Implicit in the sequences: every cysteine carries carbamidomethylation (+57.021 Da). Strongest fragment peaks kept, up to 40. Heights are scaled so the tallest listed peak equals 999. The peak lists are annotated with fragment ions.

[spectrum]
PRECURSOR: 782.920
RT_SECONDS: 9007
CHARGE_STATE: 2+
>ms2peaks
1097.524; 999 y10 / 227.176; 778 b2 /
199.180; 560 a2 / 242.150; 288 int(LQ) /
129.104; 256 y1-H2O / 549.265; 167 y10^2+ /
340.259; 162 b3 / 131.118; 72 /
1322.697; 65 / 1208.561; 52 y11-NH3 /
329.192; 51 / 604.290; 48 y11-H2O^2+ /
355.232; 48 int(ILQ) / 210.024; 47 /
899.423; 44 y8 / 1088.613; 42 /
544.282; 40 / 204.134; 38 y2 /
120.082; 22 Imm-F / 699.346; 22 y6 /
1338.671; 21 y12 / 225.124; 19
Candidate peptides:
1. LILQPTAEANFYGK (0.90)
Modifications: none | Monoisotopic mass: 1563.8297 Da | Intensity explained: 91% | Bond coverage: 6 of 13 | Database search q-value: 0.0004 | Protein: Copper resistance protein B (copB-II, Q88C04) | Location: 279-292 | Taxon: Pseudomonas putida | Observed mass: 1563.825 Da

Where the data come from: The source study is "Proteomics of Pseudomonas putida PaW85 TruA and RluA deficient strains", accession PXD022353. Sample origin: Pseudomonas putida KT2440. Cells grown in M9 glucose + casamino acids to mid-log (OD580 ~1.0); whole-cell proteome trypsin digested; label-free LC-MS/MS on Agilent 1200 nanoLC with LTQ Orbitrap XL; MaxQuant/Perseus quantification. Sample details: strain: PaW85 (KT2440 isogenic); material: whole cells; genotype: wild type; medium: M9 glucose + casamino acids; time: mid-log phase. Digestion of the proteins employed trypsin. Instrument for these spectra: LTQ Orbitrap XL.